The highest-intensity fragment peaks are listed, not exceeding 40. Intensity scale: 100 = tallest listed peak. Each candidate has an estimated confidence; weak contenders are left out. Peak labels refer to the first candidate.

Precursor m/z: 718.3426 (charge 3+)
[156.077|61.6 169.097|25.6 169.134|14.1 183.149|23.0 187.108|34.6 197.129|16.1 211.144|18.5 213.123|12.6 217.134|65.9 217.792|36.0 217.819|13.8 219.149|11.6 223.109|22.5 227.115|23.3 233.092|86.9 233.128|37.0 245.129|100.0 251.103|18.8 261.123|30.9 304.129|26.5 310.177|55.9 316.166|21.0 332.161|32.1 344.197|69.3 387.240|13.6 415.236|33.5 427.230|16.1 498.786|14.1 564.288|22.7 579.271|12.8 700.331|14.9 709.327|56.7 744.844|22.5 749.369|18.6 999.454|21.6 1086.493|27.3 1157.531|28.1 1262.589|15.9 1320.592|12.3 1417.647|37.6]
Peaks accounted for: y1 at 156.077, y2 at 227.115, y4 at 427.230, y5 at 564.288, y7 at 749.369, y9 at 999.454, y10 at 1086.493, y11 at 1157.531, y11^2 at 579.271, y12 at 1320.592, y13 at 1417.647, y13^2 at 709.327, y14^2 at 744.844, b2 at 251.103, y13-18^2 at 700.331, b2-18 at 233.092, b3-18 at 304.129, a2 at 223.109, internal-AP at 169.097, internal-PF-28 at 217.134, internal-PY-28 at 233.128, internal-PF at 245.129, internal-PY at 261.123, internal-APF at 316.166, internal-APY at 332.161, internal-PFV at 344.197, internal-APFV at 415.236
Ranking: {"YSAPFVAPYASSYNAHSIAH": 0.99}
Modifications: none; Elemental formula: C100H137N25O29; Calculated monoisotopic mass: 2152.0014 Da; Precursor error: +2.1 ppm; Intensity explained: 77%; Measured neutral mass: 2152.006 Da

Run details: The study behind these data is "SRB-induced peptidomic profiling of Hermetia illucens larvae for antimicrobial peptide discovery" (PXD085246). organism=Hermetia illucens. Conditions of this sample: material: whole larvae; time: fifth-instar larvae, 24 h after challenge; treatment: untreated control; extract: 8 M urea lysate, ultrafiltration filtrate (peptides). No digest: the peptides were measured without adding a protease. Tandem mass spectra were obtained on Q Exactive HF-X by means of HCD fragmentation.